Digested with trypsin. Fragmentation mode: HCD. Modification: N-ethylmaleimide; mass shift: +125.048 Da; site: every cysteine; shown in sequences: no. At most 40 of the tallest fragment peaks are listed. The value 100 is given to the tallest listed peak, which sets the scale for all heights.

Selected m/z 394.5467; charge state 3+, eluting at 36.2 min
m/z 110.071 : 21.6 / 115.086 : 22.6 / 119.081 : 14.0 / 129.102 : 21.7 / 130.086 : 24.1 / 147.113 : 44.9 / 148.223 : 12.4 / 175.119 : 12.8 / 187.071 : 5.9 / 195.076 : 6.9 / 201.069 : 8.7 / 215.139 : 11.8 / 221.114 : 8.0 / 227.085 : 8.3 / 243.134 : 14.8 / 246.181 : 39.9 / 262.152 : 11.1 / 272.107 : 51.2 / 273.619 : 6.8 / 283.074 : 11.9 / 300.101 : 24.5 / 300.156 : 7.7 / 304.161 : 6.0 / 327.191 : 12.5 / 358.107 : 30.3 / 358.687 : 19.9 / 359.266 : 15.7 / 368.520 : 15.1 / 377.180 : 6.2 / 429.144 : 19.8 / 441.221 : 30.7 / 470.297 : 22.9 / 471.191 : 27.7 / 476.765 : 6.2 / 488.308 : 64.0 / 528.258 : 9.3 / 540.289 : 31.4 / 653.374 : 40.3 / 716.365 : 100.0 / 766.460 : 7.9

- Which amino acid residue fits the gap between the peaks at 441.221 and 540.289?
  Difference 99.068, in line with valine (V) (residue mass 99.068).

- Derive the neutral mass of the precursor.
  By the relation M = (m/z − 1.00728) × 3, M is 1180.618 Da.

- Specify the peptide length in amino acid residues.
  10 residues.

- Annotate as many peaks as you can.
  y1 (175.119); y2 (304.161); y3 (441.221); y3^2 (221.114); y4 (540.289); y5 (653.374); y5^2 (327.191); y6 (766.460); y8^2 (476.765); DAI internal (300.156); Imm-H (110.071)

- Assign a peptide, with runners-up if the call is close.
  TQDAILVHER, probability 0.99

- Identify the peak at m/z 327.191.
  m/z 327.191, ion y5^2, the last 5 residues (LVHER), charge 2+.

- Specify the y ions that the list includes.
  y1, y2, y3, y4, y5, y6 and y8.

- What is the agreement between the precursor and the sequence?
  Theoretical m/z = 394.5473, thus error = -1.5 ppm.

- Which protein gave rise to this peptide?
  asparagine synthase (glutamine-hydrolyzing) (RHTO0S_07e02124g, A0A061B6U1, Rhodotorula toruloides), residues 42 to 51; it is shared, with other genes numbering 2.